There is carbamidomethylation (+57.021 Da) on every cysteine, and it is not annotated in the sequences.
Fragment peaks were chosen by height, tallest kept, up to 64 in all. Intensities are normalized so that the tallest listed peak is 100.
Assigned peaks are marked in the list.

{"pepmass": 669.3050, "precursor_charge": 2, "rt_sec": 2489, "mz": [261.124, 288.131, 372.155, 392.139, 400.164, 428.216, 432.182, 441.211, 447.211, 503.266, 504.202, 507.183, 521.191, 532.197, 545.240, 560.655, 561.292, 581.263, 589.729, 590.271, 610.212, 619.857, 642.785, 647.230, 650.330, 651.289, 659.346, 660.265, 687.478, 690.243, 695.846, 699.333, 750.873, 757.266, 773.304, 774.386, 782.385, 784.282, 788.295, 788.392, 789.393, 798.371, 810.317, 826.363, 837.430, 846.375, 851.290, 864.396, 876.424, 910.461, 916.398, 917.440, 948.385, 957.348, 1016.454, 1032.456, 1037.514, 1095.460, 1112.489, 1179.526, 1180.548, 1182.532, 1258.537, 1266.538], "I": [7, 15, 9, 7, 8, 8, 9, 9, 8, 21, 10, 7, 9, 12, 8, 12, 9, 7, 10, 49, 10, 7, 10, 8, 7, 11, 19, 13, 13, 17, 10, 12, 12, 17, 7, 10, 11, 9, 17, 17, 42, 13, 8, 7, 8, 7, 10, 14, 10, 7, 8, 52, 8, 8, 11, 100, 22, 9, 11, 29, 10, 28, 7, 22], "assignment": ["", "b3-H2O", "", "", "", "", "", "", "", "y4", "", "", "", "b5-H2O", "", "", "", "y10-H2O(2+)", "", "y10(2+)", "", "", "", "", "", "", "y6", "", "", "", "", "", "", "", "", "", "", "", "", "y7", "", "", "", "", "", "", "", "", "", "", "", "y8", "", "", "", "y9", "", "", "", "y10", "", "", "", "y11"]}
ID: ASFN[+0.9840]EEGVCVPK (prob. 0.99)
PTMs: deamidation on N4; Calculated monoisotopic mass: 1336.5969 Da; Backbone bonds with an ion: 7 of 11; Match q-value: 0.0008; Source protein: Putative keratin-associated protein (A0A8K1W198); Position in protein: 84-95; Order not shown by the fragments: G7-V8, C9-K12

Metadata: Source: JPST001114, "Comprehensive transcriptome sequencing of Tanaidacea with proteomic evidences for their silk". Sample from Zeuxo ezoensis. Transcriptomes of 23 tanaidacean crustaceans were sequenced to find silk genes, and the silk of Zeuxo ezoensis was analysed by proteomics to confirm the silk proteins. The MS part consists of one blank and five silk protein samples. Proteins were proteolysed with trypsin. MS instrument: timsTOF Pro.